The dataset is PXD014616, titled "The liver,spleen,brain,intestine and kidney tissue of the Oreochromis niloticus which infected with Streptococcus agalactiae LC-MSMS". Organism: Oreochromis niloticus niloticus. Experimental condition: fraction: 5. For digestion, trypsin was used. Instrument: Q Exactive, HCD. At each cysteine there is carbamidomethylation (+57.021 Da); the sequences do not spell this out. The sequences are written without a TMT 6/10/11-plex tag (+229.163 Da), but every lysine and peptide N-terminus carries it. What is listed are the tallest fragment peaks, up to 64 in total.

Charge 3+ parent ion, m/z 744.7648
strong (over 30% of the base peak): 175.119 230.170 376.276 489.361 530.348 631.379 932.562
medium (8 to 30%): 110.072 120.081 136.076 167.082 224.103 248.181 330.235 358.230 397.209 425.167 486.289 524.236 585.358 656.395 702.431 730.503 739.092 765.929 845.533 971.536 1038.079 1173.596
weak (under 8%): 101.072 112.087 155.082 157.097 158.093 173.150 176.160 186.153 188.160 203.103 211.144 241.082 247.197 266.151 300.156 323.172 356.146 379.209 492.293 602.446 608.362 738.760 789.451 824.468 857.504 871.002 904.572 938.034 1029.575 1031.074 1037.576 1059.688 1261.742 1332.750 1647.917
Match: QQVASLDSDKPILGFR [very high, 99%]
Modified residues: only the fixed ones
Formula: C94[13C]8H168N24[15N]2O29
Theoretical neutral mass: 2231.2680 Da
Matched intensity: 55%
Bond coverage: 10 of 15
Protein match: NudC domain-containing protein 1 (NUDCD1, A0A669B8T7)
Location: 552-567
Taxon: Oreochromis niloticus
Observed mass: 2231.273 Da
Order taken from the database: S5-D7, S8-D9, P11-I12, G14-F15
Ions assigned:
175.12 → y1
379.21 → y3
492.29 → y4
702.43 → y6
1059.69 → y7
530.35 → y7++
1261.74 → y9
631.38 → y9++
1647.92 → y13
824.47 → y13++
938.03 → y15++
358.23 → b1
486.29 → b2
585.36 → b3
656.40 → b4
971.54 → b7
1173.60 → b9
765.93 → b10++
871.00 → b12++
158.09 → y1-NH3
330.24 → a1
738.76 → parent-H2O+++
739.09 → parent-NH3+++
211.14 → int PI
101.07 → imm Q
112.09 → imm R-NH3
120.08 → imm F
230.17 → intact tag